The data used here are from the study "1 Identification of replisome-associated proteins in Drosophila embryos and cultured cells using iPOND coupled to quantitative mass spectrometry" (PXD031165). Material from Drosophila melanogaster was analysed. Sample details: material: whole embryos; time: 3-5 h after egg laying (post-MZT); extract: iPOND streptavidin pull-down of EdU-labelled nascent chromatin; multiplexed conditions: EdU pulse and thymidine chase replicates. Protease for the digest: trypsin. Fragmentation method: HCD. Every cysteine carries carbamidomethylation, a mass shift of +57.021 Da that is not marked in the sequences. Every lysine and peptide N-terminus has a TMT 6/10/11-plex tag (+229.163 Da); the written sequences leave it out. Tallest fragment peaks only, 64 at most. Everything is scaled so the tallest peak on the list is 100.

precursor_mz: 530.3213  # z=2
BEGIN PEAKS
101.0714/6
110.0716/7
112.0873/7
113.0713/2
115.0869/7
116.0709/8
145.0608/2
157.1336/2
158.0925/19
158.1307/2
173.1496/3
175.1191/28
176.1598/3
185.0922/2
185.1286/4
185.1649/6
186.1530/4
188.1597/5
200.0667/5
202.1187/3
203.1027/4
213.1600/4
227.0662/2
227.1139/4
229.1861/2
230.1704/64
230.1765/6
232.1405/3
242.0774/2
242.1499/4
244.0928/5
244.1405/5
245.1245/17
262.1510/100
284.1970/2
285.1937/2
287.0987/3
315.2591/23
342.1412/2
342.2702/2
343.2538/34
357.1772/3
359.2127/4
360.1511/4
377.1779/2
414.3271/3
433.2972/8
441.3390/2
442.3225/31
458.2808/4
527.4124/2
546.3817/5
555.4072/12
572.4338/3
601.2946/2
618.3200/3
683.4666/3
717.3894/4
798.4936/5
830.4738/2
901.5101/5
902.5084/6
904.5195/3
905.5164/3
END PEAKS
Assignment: IVLQDSR
Chance of being right: 0.99
Next best: none found
PTMs: only the fixed ones; Monoisotopic mass: 1058.6287 Da; Precursor mass error: -0.6 ppm; Share of listed intensity explained: 75%; Bond coverage: 6 of 6; Order taken from the database: none
Fragment matches: 101.0714 = Q immonium | 112.0873 = R-NH3 immonium | 158.0925 = y1-NH3 | 175.1191 = y1 | 185.1649 = int(VL-CO) | 213.1600 = int(VL) | 230.1704 = whole tag | 242.1499 = int(LQ) | 244.0928 = int(QD) | 244.1405 = y2-H2O | 245.1245 = y2-NH3 | 262.1510 = y2 | 315.2591 = a1 | 343.2538 = b1 | 357.1772 = int(LQD) | 360.1511 = y3-NH3 | 377.1779 = y3 | 414.3271 = a2 | 442.3225 = b2 | 527.4124 = a3 | 555.4072 = b3 | 601.2946 = y5-NH3 | 618.3200 = y5 | 683.4666 = b4 | 717.3894 = y6 | 798.4936 = b5